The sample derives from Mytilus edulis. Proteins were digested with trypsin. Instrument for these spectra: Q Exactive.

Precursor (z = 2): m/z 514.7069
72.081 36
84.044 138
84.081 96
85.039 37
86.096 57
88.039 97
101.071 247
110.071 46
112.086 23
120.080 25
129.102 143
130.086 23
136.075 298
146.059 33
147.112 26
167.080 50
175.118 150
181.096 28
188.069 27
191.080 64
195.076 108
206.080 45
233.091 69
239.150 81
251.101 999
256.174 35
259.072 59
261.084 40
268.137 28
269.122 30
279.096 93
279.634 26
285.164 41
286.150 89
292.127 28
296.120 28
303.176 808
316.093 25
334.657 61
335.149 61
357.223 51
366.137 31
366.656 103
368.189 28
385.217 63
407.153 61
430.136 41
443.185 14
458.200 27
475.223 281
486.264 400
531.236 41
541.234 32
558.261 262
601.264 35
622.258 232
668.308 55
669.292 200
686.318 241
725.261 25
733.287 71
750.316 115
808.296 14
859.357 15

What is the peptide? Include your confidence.
1) DYQM(ox)GDQR	99%

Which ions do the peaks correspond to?
84.044	Imm-Q-17
88.039	a1
101.071	Imm-Q
112.086	Imm-R-17
136.075	Imm-Y
175.118	y1
251.101	a2
261.084	b2-18
279.096	b2
285.164	y2-18
286.150	y2-17
292.127	int(YQ)
303.176	y2
366.656	y6-18(2+)
407.153	b3
458.200	y4-17
475.223	y4
558.261	y5-64
622.258	y5
686.318	y6-64
733.287	y6-17
750.316	y6

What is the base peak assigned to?
The ion observed at m/z 251.101 is a2. It represents the first 2 residues (DY), charge 1+, minus CO.